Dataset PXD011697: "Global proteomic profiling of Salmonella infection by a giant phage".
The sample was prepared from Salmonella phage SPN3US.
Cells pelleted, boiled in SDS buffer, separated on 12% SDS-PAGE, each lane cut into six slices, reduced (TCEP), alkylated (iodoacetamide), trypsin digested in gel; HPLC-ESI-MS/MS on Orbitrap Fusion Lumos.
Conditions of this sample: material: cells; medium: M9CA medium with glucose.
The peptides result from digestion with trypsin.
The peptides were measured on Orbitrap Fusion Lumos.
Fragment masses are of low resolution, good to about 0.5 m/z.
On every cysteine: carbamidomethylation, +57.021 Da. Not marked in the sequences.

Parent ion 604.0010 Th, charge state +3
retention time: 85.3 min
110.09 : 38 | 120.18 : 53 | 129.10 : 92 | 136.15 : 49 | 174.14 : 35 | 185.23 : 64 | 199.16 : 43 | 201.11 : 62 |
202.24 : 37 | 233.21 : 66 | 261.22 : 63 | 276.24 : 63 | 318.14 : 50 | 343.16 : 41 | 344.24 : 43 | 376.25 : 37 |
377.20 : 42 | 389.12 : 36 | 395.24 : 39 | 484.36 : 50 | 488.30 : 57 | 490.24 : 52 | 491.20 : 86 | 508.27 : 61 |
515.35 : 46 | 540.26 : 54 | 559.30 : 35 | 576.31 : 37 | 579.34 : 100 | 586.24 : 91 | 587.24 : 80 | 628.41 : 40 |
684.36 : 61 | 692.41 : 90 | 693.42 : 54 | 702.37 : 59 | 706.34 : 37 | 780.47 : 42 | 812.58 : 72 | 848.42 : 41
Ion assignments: 129.10 (y1-18); 136.15 (immonium Y); 185.23 (a2); 395.24 (y3); 488.30 (b4); 508.27 (y4); 579.34 (y5); 692.41 (y6); 693.42 (y6 13C); 702.37 (b6); 848.42 (y8)
Best hit: LVM(ox)QLTPYGVLALM(ox)TK
Conf.: 90%
Modified residues: oxidation on M3 and oxidation on M14
Formula: C82H140N18O23S2
Matched intensity: 32%
Bonds covered: 7 of 15
Measured neutral mass: 1808.981 Da
Stretches of unproven order: L1-Q4, L5-T6, P7-Y8, G9-V10, M14-K16